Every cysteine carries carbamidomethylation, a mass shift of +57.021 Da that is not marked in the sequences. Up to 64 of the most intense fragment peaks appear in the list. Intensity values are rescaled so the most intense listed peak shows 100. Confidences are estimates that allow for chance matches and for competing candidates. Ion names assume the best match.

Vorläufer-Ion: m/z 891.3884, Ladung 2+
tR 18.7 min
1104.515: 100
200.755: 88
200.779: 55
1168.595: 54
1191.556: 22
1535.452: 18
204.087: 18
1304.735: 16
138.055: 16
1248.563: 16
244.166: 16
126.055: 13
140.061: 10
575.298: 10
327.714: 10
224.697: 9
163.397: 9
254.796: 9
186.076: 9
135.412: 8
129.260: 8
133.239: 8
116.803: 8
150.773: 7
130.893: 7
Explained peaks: y2 = 244.166 | y5 = 575.298 | y10 = 1104.515 | y11 = 1191.556
Rank 1: EADSSTSPSVMDTETPK (90%)
Modified residues: none
Mass error: -2.8 ppm
Bond coverage: 4 of 16
From protein: Microtubule-associated protein futsch (LOC725131, A0A7M7SP15)
Protein positions: 2637-2653
Organism: Apis mellifera
Observed mass: 1780.762 Da

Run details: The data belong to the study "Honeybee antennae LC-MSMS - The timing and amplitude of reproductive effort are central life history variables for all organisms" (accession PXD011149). Sample from Apis mellifera. Nurse bee antennae homogenized in liquid nitrogen, urea/thiourea/CHAPS lysis, trypsin digestion, high pH reversed-phase fractionation into 7 fractions; nano-LC-MS/MS on Q Exactive HF with EASY-nLC 1200; label-free quantification in PEAKS. Digest: trypsin.